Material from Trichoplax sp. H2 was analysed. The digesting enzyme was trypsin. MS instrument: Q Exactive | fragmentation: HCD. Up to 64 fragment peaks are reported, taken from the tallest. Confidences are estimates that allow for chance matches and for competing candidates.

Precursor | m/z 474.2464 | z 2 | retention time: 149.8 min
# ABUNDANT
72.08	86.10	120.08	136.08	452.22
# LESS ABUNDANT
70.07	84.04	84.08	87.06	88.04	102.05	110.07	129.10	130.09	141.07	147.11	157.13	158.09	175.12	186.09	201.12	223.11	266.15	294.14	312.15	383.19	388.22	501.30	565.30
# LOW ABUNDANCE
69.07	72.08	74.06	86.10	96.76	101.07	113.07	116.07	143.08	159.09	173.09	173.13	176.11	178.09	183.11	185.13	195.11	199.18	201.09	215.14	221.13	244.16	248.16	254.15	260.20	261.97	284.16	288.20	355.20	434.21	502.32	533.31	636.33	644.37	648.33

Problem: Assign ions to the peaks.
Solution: 86.10 = Imm-L/I, 452.22 = y4, 312.15 = b3, 129.10 = y1-H2O, 383.19 = b4, 84.08 = Imm-K-NH3, 147.11 = y1, 388.22 = y4-CH4SO, 565.30 = y5, 294.14 = b3-H2O, 130.09 = y1-NH3, 501.30 = y5-CH4SO, 157.13 = int. LA-CO, 84.04 = a1, 201.12 = int. SL, 355.20 = a4, 636.33 = y6, 248.16 = y2, 185.13 = int. LA, 74.06 = Imm-T, 434.21 = y4-H2O, 284.16 = a3, 173.13 = int. SL-CO, 183.11 = int. SL-H2O, 101.07 = Imm-Q

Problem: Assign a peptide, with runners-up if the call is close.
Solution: [Gln->pyro-Glu]-QSLALGM[Oxidation]TK
P(correct): 0.99

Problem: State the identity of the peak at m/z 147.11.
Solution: m/z 147.11 = y1; the last residue (K), charge 1+.

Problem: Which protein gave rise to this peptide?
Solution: Aminopeptidase (TRIADDRAFT_36517, B3S7T8, Trichoplax adhaerens), residues 592 to 600.

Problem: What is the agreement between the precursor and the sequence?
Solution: We calculate m/z 474.2470, so the error is -1.2 ppm.